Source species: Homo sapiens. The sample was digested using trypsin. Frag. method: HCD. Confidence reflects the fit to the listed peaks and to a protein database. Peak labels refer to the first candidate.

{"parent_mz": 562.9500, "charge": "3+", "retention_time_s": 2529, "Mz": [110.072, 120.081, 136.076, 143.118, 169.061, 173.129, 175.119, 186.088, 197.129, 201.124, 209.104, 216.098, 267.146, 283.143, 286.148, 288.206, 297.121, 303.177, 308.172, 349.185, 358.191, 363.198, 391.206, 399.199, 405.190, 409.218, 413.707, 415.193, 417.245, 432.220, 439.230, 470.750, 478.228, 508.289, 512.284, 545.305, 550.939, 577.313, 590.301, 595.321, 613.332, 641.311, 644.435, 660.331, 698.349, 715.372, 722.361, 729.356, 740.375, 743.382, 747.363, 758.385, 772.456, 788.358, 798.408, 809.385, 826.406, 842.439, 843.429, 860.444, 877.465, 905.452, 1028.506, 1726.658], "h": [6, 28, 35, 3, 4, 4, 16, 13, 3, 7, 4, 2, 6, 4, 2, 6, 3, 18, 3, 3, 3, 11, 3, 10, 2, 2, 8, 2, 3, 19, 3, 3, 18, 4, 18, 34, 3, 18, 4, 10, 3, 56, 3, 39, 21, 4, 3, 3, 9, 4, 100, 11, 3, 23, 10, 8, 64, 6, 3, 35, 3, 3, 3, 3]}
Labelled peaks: y_1 175.119, y_2 303.177, y_3 432.220, y_4 545.305, y_5 660.331, y_6 747.363, y_7 860.444, y_2-NH3 286.148, y_3-NH3 415.193, y_6-H2O 729.356, y_7-H2O 842.439, y_7-NH3 843.429, y_9-NH3 1028.506, b_2-H2O 267.146, b_7-H2O 809.385, b_7-H2O²⁺ 405.190
Plausible peptides: {"[+42.0106]-NKDLEGQLSDLEQR": "99%"}
PTMs: acetylation on the N-terminus
Molecular formula: C69H115N21O28
Monoisotopic mass: 1685.8220 Da
Precursor error: +3.6 ppm
Matched intensity: 39%
Bond coverage: 7 of 13
Source protein: Homer protein homolog 1 (HOMER1, Q86YM7)
Residues: 298-311
Observed mass: 1685.828 Da